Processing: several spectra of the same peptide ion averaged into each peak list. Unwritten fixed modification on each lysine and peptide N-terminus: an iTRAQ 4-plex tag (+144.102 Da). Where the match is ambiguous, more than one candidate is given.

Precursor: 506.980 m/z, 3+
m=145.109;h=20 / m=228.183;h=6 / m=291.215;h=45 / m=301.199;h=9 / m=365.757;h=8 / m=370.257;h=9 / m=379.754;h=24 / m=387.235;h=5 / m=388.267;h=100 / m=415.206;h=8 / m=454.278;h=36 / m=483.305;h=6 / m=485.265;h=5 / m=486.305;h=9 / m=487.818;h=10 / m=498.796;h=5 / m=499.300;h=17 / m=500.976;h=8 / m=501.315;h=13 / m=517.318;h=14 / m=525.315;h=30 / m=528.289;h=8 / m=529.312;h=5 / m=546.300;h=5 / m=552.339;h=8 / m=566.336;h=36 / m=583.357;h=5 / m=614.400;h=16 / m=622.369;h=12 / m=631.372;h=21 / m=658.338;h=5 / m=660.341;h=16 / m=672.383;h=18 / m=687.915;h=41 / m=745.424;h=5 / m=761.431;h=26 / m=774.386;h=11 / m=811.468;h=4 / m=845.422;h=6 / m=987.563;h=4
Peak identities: 291.22 is y1 +K, 388.27 is y2 +P, 761.43 is y5 +PFE, 631.37 is y8²⁺ +EVK, 387.24 is b2 +IE, 486.31 is b3 +V, 379.75 is b4²⁺ +K, 566.34 is b7²⁺ +PFE, 370.26 is y2-H2O, 499.30 is y3-H2O, 622.37 is y8-H2O²⁺, 500.98 is parent-H2O³⁺, 483.31 is int EVK-H2O, 501.32 is int EVK, 517.32 is int KPF, 145.11 is whole tag
Possible identities:
1) IEVKPFEPK (prob. 0.99)
Modifications: only the fixed ones | Bonds covered: 6 of 8

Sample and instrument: The sample comes from Plasmodium falciparum. The peptide ions were fragmented by HCD.